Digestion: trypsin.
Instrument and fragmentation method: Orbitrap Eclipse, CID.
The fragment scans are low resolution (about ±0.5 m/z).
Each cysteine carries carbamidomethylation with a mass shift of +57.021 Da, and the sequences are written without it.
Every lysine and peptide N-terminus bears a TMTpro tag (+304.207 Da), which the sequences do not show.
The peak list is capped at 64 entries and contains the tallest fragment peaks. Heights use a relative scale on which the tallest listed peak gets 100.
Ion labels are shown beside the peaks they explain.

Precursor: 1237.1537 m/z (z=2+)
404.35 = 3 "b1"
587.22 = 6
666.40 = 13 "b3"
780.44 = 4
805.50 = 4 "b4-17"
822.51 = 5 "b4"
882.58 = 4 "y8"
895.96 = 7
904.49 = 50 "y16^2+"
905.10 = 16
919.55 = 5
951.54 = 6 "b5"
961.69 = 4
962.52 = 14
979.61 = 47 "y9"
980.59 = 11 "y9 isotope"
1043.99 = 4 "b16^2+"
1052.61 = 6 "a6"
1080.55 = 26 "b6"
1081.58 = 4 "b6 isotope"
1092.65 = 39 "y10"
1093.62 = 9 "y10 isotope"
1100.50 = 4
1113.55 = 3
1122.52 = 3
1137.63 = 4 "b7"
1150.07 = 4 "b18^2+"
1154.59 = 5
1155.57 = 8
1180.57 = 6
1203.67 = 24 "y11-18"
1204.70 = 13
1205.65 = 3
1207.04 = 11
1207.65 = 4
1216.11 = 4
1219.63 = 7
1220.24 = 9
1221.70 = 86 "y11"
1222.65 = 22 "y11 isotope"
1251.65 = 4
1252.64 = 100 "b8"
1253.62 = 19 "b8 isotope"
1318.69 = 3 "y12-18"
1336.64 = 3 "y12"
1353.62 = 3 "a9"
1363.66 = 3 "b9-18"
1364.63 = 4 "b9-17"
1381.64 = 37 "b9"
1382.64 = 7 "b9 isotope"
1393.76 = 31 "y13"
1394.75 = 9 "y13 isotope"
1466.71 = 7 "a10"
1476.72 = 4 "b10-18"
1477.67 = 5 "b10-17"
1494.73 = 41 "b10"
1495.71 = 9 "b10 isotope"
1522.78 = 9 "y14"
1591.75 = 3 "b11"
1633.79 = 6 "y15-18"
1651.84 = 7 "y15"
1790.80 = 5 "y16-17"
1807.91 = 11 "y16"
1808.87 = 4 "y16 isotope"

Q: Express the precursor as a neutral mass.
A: Computed: 2472.293 Da. Method: (m/z − 1.00728) × 2.

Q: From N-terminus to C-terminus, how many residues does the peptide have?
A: The peptide is 19 residues long.

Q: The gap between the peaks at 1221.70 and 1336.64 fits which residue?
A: The gap is 114.94, which matches aspartate (D), residue mass 115.03.

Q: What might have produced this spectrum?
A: VFDREEGDELPPGVNQLVR - 99%

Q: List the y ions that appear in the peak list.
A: y8, y9, y10, y11, y12, y13, y14, y15 and y16.

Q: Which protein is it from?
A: DNA-directed RNA polymerase subunit beta (rpoB, A0A291QE99), residues 838 to 856.

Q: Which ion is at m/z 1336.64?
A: The ion observed at m/z 1336.64 is y12. It represents the last 12 residues (DELPPGVNQLVR), charge 1+.

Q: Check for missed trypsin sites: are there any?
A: 1 (after R4).